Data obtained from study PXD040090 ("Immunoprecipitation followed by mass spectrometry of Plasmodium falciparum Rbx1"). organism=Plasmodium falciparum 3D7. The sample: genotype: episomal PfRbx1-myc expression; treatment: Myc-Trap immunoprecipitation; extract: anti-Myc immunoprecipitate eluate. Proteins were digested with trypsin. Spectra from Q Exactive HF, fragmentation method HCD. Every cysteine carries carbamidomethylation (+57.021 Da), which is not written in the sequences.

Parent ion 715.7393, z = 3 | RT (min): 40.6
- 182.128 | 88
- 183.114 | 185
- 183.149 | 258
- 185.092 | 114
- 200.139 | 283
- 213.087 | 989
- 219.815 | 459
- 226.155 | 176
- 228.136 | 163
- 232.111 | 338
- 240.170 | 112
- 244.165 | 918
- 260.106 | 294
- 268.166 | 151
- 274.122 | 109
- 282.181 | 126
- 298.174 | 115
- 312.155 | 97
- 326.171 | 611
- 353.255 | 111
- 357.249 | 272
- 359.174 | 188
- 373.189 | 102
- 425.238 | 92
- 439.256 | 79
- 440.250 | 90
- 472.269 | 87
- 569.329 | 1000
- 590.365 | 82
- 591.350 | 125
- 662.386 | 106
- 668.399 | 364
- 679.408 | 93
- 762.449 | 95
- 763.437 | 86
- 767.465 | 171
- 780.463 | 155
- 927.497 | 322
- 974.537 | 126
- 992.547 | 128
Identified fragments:
  244.165 y2
  357.249 y3
  569.329 y5
  668.399 y6
  767.465 y7
  927.497 y8
  228.136 b2
  679.408 b7
  780.463 b8
  992.547 b10
  226.155 y2-H2O
  590.365 b6-H2O
  591.350 b6-NH3
  662.386 b7-NH3
  762.449 b8-H2O
  763.437 b8-NH3
  974.537 b10-H2O
  200.139 a2
  185.092 internal PD-CO
  213.087 internal PD
  232.111 internal CV-CO
  260.106 internal CV
  268.166 internal IGP
  274.122 internal IC
  282.181 internal PIA
  312.155 internal VPD
  326.171 internal PDL
  359.174 internal CVV
  373.189 internal ICV
  425.238 internal VPDL
  439.256 internal PDLI
Peptide call: QVIGPIATPDLICVVPDLPK (very high, 99%)
Elemental formula: C98H165N23O28S
Calculated mass: 2144.1915 Da
Error: +2.1 ppm
Share of listed intensity explained: 84%
Cleavages seen: 10 of 19
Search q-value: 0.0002
Taxon: Plasmodium falciparum
Measured neutral mass: 2144.196 Da
Order not shown by the fragments: Q1-V2, I3-A7, P9-D10, P16-D17, P19-K20